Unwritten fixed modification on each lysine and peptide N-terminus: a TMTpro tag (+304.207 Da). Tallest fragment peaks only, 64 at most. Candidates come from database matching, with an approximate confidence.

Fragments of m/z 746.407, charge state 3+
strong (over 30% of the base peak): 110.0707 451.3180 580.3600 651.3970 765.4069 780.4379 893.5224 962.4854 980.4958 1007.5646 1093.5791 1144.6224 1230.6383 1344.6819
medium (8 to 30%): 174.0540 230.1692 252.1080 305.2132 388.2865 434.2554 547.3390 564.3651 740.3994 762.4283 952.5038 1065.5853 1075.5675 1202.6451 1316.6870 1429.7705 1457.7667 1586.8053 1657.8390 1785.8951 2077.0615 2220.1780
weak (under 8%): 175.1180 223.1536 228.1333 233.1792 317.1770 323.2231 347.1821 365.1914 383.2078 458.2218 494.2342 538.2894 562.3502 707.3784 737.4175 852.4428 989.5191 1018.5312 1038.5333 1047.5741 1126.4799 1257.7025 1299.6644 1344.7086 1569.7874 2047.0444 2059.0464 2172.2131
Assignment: ELW[Dioxidation]QSIHNLEAEK (0.90)
Modified residues: dioxidation on W3; Molecular formula: C87[13C]14H159N21[15N]4O31; Intensity explained: 83%; Backbone bonds with an ion: 11 of 12; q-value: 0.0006; Species: Mus musculus; Measured neutral mass: 2236.199 Da
Peaks accounted for:
ion	m/z
y1	451.3180
y2	580.3600
y3	651.3970
y4	780.4379
y5	893.5224
y6	1007.5646
y7	1144.6224
y8	1257.7025
b1	434.2554
b2	547.3390
b3	765.4069
b5	980.4958
b6	1093.5791
b7	1230.6383
b8	1344.6819
b9	1457.7667
b10	1586.8053
b11	1657.8390
y2-H2O	562.3502
y4-H2O	762.4283
b5-H2O	962.4854
b6-H2O	1075.5675
b10-NH3	1569.7874
a3	737.4175
a5	952.5038
a6	1065.5853
a7	1202.6451
a8	1316.6870
a9	1429.7705
prec-H2O+++	740.3994
internal NL	228.1333
internal HN	252.1080
internal IHN	365.1914
internal HNLE	494.2342
imm H	110.0707
cleaved tag	305.2132

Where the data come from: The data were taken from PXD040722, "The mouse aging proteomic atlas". The sample material stems from Mus musculus. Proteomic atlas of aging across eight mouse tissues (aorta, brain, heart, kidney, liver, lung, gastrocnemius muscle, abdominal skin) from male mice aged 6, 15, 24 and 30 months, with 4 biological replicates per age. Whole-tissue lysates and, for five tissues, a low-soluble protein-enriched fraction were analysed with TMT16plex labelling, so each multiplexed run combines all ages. Recorded for this sample: strain: C57BL/6J; genotype: wild type; mixed in run: ages 6, 15, 24 and 30 months. The proteins underwent trypsin digestion. Mass spectrometer used: Orbitrap Fusion Lumos.